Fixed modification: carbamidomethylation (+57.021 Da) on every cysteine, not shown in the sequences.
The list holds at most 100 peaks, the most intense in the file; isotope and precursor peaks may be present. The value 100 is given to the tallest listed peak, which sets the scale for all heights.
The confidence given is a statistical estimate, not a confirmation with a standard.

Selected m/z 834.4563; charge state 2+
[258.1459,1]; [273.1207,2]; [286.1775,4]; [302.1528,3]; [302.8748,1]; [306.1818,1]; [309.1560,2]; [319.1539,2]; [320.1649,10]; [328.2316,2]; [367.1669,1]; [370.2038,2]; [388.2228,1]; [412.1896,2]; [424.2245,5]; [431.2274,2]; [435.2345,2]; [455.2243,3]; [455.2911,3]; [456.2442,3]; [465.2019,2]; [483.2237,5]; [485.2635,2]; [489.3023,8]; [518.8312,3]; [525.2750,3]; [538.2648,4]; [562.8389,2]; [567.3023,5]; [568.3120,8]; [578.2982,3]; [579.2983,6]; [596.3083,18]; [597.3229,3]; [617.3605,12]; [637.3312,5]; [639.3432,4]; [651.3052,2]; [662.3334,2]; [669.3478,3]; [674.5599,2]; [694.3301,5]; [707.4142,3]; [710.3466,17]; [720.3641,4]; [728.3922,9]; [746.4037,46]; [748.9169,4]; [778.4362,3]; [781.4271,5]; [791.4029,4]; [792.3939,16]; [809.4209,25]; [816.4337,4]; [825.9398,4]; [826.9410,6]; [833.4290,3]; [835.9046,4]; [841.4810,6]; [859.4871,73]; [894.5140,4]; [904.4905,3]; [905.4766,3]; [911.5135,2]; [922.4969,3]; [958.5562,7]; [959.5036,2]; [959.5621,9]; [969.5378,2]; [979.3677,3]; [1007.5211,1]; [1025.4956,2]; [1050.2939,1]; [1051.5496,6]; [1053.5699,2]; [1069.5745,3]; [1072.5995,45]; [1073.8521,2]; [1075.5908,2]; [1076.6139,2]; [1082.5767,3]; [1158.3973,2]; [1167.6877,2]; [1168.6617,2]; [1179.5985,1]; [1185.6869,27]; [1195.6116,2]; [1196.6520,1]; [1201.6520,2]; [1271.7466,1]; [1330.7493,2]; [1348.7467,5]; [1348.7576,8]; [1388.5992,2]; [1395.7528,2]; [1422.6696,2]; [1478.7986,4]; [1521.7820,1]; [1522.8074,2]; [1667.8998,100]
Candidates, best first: {"ATFYLNVLEQK(+86.04)QK": "90%"}
PTMs: hydroxyisobutyrylation on K11 | Chemical formula: C77H122N18O23 | Calculated mass: 1666.8930 Da | Matched intensity: 74% | Organism: Mus musculus | Measured neutral mass: 1666.898 Da | Order taken from the database: A1-F3, K11-Q12
Annotated peaks:
y2-NH3: 258.1459
b3-H2O: 302.1528
internal-TFY: 412.1896
internal-FYL: 424.2245
internal-NVLE: 456.2442
b4: 483.2237
y3: 489.3023
internal-FYLN: 538.2648
a5: 568.3120
b5-H2O: 578.2982
b5: 596.3083
y4: 617.3605
b6: 710.3466
y5-H2O: 728.3922
y5: 746.4037
a7: 781.4271
b7-H2O: 791.4029
b7-NH3: 792.3939
b7: 809.4209
precursor-NH3 2+: 825.9398
y6-H2O: 841.4810
y6: 859.4871
a8: 894.5140
b8-H2O: 904.4905
b8-NH3: 905.4766
b8: 922.4969
y7: 958.5562
y7 isotope: 959.5621
b9: 1051.5496
y8: 1072.5995
y9-NH3: 1168.6617
b10: 1179.5985
y9: 1185.6869
y10: 1348.7467
y11-NH3: 1478.7986
b12: 1521.7820
precursor: 1667.8998

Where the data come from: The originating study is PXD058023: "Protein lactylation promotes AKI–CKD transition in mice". The biological material was derived from Mus musculus. The digest was prepared with trypsin. Run on timsTOF Pro. Processing: isotope clusters collapsed and converted to charge 1; other peaks left as measured.